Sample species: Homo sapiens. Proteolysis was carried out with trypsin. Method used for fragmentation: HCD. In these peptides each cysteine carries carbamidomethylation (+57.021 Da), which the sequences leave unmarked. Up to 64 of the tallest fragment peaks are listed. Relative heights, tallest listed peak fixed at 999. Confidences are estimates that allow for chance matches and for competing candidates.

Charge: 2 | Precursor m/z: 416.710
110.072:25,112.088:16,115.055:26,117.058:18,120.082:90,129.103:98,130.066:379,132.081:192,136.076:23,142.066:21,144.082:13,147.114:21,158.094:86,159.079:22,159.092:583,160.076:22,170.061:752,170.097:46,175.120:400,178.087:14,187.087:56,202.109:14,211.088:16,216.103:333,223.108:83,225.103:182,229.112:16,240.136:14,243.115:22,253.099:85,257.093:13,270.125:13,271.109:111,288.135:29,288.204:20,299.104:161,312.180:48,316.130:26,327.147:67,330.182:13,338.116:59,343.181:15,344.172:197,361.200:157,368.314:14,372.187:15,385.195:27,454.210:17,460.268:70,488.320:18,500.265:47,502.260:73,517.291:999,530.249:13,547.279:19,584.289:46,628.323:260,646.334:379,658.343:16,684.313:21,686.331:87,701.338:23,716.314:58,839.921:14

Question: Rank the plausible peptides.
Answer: WEGVWR [near certain, 99%]

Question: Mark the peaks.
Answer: y1 +R = 175.120, y2 +W = 361.200, y3 +V = 460.268, y4 +G = 517.291, y5 +E = 646.334, b2 +WE = 316.130, y1-NH3 = 158.094, y2-NH3 = 344.172, y4-NH3 = 500.265, y5-H2O = 628.323, b4-H2O = 454.210, a2 = 288.135, internal-GVW = 343.181, immonium R-NH3 = 112.088, immonium W = 159.092

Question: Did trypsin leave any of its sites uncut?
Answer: No.

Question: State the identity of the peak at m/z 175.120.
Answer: The ion at m/z 175.120 is y1, corresponding to the last residue (R), charge 1+.

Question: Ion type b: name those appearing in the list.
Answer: b2.

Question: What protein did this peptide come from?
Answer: Sorting and assembly machinery component 50 homolog (SAMM50, Q9Y512), residues 228 to 233.